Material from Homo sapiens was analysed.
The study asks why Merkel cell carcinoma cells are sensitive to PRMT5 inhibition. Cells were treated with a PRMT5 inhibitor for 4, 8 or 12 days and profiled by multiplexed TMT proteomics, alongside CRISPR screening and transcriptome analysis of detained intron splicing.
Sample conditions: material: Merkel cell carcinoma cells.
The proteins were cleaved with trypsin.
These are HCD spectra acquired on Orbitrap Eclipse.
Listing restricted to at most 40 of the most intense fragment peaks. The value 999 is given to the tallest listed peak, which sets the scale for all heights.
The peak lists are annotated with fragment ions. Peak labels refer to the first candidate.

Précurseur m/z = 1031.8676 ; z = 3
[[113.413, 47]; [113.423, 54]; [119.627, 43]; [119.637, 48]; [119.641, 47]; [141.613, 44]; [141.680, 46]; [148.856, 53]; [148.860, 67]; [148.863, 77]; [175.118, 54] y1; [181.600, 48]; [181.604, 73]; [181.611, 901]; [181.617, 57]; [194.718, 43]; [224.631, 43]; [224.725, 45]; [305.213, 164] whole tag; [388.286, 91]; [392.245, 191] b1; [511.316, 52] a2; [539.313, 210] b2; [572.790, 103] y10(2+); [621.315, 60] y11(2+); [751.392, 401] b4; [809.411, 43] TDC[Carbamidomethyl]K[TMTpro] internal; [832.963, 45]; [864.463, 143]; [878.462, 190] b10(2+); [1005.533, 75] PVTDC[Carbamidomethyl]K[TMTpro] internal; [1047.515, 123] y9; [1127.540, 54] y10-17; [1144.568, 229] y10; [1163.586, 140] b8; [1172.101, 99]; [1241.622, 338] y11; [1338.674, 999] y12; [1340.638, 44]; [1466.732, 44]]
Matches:
- [TMTpro]-SFPDPVTDC[Carbamidomethyl]K[TMTpro]PPPPAQEFQTAR	fairly confident, 90%
PTMs: a TMTpro tag on the N-terminus, carbamidomethylation on C9 and a TMTpro tag on K10
Molecular formula: C126[13C]14H215N31[15N]4O41S
Theoretical neutral mass: 3092.5887 Da
Error: -2.5 ppm
Backbone bonds with an ion: 9 of 21
Taxon: Homo sapiens
Observed mass: 3092.581 Da
Residues the ladder does not order: P3-D4, P5-D8, C9-K10, P14-A21